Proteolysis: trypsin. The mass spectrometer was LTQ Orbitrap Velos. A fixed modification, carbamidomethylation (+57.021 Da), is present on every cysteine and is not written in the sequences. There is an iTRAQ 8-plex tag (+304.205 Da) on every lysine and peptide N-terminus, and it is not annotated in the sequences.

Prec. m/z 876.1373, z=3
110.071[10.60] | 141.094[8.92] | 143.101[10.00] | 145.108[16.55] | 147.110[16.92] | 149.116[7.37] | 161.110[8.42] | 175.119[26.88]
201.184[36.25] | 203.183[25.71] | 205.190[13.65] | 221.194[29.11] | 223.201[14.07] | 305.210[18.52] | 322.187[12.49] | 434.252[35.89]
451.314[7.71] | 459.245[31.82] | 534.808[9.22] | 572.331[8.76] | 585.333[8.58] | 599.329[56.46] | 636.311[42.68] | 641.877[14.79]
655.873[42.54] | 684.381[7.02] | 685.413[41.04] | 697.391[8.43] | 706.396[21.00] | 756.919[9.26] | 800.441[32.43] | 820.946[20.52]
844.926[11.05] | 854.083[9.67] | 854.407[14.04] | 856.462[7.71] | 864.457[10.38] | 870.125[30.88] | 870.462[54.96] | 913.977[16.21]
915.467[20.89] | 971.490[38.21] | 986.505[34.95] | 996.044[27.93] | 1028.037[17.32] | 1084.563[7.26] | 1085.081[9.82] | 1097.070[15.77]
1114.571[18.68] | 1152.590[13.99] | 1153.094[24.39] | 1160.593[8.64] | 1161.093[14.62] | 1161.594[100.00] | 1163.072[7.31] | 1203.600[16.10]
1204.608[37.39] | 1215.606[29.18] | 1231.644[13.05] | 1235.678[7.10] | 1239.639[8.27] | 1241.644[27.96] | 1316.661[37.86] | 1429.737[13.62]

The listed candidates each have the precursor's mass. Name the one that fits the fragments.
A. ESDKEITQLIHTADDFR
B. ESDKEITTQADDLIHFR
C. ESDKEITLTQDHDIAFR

B = ESDKEITTQADDLIHFR. Matching the b and y ions to the spectrum gives 14 for A, 28 for B and 14 for C.

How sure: confident, 99%
Fragment ions: 175.119 [y1] | 322.187 [y2] | 459.245 [y3] | 572.331 [y4] | 685.413 [y5] | 800.441 [y6] | 915.467 [y7] | 986.505 [y8] | 1114.571 [y9] | 1215.606 [y10] | 1316.661 [y11] | 1429.737 [y12] | 996.044 [y14^2] | 1097.070 [y16^2] | 434.252 [b1] | 636.311 [b3] | 534.808 [b4^2] | 599.329 [b5^2] | 655.873 [b6^2] | 706.396 [b7^2] | 756.919 [b8^2] | 820.946 [b9^2] | 856.462 [b10^2] | 913.977 [b11^2] | 971.490 [b12^2] | 1028.037 [b13^2] | 1084.563 [b14^2] | 1153.094 [b15^2] | 697.391 [b7-H2O^2] | 870.125 [prec-H2O^3] | 870.462 [prec-NH3^3] | 110.071 [imm. H] | 305.210 [whole tag]